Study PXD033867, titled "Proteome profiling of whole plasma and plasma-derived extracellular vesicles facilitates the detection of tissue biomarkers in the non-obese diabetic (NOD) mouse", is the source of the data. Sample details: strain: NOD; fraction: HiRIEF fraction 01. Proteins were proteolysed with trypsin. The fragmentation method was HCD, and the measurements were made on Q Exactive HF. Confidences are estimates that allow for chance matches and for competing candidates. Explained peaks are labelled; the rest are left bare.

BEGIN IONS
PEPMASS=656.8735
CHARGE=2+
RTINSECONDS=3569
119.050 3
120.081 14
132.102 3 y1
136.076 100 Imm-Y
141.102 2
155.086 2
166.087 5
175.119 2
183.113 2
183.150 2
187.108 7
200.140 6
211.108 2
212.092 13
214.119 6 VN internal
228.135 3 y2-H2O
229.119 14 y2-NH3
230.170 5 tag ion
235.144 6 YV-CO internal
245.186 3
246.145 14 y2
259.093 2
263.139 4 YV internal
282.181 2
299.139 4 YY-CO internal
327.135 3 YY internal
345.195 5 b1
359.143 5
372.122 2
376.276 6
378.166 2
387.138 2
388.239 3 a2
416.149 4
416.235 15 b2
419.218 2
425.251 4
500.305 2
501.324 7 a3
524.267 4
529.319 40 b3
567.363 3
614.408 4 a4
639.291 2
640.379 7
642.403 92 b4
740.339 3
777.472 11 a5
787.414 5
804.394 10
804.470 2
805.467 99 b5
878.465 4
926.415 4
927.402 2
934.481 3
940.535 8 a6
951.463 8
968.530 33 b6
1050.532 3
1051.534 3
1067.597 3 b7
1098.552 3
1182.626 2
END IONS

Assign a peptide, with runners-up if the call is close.
  (+229.16)-DAILYYVNL, 0.99

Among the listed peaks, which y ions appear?
y1 and y2.

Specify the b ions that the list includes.
b1, b2, b3, b4, b5, b6 and b7.